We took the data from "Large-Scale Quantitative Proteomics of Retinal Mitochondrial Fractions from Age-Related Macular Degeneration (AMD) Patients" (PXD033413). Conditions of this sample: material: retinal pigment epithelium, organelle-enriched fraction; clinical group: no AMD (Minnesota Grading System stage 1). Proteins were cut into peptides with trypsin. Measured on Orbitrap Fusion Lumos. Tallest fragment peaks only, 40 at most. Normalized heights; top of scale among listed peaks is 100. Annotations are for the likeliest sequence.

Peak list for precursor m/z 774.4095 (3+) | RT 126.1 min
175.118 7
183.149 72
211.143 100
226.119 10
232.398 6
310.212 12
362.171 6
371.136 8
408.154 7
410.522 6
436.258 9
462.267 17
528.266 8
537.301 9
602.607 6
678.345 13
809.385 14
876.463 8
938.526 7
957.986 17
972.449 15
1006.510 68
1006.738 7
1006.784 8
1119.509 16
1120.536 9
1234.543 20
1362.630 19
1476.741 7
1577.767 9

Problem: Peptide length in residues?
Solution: The peptide is 20 residues long.

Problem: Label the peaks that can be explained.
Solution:
* 175.118 = y1 +R
* 462.267 = y4 +SIS
* 678.345 = y6 +TD
* 809.385 = y7 +M
* 972.449 = y8 +Y
* 1119.509 = y9 +F
* 1234.543 = y10 +D
* 1362.630 = y11 +K
* 957.986 = y16(2+)
* 1006.510 = y17(2+) +P
* 211.143 = b2 +PL
* 310.212 = b3 +V
* 183.149 = a2
* 226.119 = int(PQ)
* 436.258 = int(PPQL)
* 537.301 = int(PPQLT)

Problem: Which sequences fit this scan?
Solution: PLVPPQLTIKDFYMTDSISR (prob. 99%)